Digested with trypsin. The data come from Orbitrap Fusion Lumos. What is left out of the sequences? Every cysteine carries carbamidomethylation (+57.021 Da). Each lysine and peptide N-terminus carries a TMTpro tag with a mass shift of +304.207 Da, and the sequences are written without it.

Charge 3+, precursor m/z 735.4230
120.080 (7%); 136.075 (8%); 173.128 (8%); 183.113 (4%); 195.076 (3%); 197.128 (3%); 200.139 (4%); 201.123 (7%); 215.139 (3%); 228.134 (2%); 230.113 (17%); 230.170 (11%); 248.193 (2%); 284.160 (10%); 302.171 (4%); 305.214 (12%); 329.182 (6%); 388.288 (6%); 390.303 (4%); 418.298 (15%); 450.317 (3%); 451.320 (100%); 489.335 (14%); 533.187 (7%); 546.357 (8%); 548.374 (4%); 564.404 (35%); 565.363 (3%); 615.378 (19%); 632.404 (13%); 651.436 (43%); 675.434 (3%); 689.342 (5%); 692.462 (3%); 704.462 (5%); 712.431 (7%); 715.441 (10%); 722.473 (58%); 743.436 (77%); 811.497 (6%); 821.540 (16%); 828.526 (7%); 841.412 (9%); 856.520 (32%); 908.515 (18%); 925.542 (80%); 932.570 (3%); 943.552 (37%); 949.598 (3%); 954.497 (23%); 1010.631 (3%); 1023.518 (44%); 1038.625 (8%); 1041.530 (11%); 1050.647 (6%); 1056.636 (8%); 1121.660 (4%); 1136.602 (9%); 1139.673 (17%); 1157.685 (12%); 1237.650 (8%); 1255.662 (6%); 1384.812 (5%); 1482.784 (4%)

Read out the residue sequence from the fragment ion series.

The precursor has m/z 735.4230 and charge 3+, which gives a neutral mass of 2203.247 Da.

y ladder, starting at 19.018 for water plus a proton, read from the C-terminus:
y1 451.320: +432.302 = K(+304.21)
y2 564.404: +113.084 = L/I
y3 651.436: +87.032 = S
y4 722.473: +71.037 = A
y5 821.540: +99.067 = V
y6 949.598: +128.058 = Q
y7 1050.647: +101.049 = T
Subtracting the last y ion from MH+: 1153.61 = residues not identified by this step

b ladder (N-terminus first), start = proton (1.007):
b1 418.298: +417.291 = L/I with the terminal +304.21
b2 489.335: +71.037 = A
b3 546.357: +57.022 = G
b 841.412: +295.055 = residues not identified by this step
b 954.497: +113.085 = L/I
b 1041.530: +87.033 = S
b 1255.662: +214.132 = tentatively L/I + T, order unknown
b 1482.784: +227.122 = tentatively A + R, or L/I + N, or Q + V, order unknown

Joining the ladders at b 1041.530 and y 1050.647: 113.08 = L/I

What the steps support is LAG[295.055]LSLTQVASLK; they leave the rest open. L is written for L/I.

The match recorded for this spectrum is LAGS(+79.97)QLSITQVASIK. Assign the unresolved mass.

295.055 Da is S(+79.97)Q, whose residues add up to 295.057.
The peptide's calculated mass is 2203.247 Da.

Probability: 99%
Explained peaks: y1 451.32, b5-H3PO4 743.44, y4 722.47, b7-H2O 1023.52, y3 651.44, b7-H3PO4 943.55, y2 564.40, b6-H3PO4 856.52, b6 954.50, b4-H3PO4 615.38, TQ internal 230.11, y5 821.54, b1 418.30, b2 489.34, b9-H3PO4 1157.69, intact tag 305.21, b7 1041.53, SIT-H2O internal 284.16, b8-H2O 1136.60, b5 841.41, b3 546.36, b9-H2O 1237.65, LS-CO internal 173.13, b8-H3PO4 1056.64, LS internal 201.12, y7 1050.65, b9 1255.66, QLS internal 329.18, b11-H3PO4 1384.81, y4-H2O 704.46, LS-H2O internal 183.11, QV-CO internal 200.14, a1 390.30, b11 1482.78, SIT internal 302.17, IT internal 215.14, IT-H2O internal 197.13, y6 949.60, y6-NH3 932.57, QV internal 228.13